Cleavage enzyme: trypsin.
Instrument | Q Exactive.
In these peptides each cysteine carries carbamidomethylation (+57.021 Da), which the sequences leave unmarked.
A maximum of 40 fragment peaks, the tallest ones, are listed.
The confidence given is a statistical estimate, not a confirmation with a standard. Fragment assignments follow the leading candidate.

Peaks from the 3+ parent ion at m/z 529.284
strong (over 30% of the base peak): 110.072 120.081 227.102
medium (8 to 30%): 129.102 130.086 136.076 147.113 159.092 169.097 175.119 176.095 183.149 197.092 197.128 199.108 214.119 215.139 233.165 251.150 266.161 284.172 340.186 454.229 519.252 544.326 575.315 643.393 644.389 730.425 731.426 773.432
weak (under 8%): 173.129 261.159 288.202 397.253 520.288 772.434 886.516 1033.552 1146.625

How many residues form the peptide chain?
Peptide length = 13 residues.

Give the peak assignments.
147.113: y1; 284.172: y2; 397.253: y3; 544.326: y4; 643.393: y5; 772.434: y6; 1033.552: y8; 1146.625: y9; 214.119: b2; 129.102: y1-H2O; 130.086: y1-NH3; 266.161: y2-H2O; 197.092: b2-NH3; 199.108: internal PE-CO; 227.102: internal PE; 233.165: internal FI-CO; 251.150: internal IH; 261.159: internal FI; 340.186: internal PEI; 454.229: internal NPEI; 110.072: immonium H; 120.081: immonium F

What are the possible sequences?
VNPEINFEVFIHK
Confidence in the match: 0.99
Not ruled out: -